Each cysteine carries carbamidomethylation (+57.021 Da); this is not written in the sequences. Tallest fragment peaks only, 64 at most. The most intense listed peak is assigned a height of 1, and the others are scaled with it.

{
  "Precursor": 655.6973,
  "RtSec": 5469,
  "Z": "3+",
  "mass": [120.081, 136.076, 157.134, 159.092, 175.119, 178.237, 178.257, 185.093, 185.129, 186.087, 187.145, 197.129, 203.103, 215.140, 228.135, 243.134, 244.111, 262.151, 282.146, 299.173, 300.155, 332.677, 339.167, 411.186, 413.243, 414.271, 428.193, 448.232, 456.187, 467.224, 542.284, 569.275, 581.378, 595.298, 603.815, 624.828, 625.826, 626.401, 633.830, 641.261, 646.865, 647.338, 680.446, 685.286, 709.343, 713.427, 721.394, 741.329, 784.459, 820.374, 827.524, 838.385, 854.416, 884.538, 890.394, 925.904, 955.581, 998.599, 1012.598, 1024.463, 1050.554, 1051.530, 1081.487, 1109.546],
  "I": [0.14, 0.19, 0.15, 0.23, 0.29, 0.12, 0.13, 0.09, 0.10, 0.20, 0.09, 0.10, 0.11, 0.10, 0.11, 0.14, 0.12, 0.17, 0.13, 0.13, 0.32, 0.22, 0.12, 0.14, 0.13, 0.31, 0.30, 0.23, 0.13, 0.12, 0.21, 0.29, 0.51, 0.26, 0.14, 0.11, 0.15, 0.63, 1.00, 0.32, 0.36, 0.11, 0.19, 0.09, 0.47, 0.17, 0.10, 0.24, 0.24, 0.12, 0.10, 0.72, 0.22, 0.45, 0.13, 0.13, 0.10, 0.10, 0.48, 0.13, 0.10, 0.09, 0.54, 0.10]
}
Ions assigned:
y4	414.271
y7	713.427
y8	784.459
y10	998.599
b7	741.329
b8	854.416
b10-H2O	1050.554
b10-NH3	1051.530
immonium F	120.081
Peptide matches: {"FHEAAANLLTIAALDPVAK": "about even, 60%"}

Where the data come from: Source species: Moorella thermoacetica ATCC 39073. Recorded for this sample: strain: ATCC 39073. Protein cleavage by trypsin. Run on Orbitrap Fusion Lumos, fragmented with HCD.